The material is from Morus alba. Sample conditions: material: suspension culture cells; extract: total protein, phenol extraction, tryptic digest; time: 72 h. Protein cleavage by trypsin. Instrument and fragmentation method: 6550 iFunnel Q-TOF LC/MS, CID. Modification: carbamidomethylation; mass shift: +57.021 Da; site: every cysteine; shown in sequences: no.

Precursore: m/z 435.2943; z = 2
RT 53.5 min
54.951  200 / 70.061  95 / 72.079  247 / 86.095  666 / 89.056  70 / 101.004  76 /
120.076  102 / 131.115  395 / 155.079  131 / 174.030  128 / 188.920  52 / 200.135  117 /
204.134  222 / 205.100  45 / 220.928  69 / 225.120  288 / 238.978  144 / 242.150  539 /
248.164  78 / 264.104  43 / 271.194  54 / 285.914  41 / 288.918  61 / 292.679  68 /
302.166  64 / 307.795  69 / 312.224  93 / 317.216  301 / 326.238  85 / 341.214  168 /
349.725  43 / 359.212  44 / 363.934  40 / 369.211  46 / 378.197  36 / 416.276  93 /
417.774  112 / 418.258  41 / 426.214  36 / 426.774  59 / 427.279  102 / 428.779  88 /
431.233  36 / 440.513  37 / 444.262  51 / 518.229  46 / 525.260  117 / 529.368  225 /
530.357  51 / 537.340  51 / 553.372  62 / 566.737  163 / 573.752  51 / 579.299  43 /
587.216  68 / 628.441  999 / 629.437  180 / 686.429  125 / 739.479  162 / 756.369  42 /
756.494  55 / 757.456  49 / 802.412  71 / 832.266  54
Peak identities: 204.134: y2 +GK, 317.216: y3 +L, 529.368: y5 +IV, 628.441: y6 +V, 756.494: y7 +Q, 242.150: b2 +LQ, 341.214: b3 +V, 553.372: b5 +IV, 200.135: y4-NH3++, 739.479: y7-NH3, 225.120: b2-NH3, 426.774: parent-NH3++, 312.224: VIV internal, 72.079: imm. V, 86.095: imm. L/I
First choice: LQVIVLGK
ID confidence: confident, 98%
Other candidates: -
Modified residues: none
Monoisotopic mass: 868.5746 Da
Precursor error: -0.6 ppm
Bond coverage: 5 of 7
Observed mass: 868.574 Da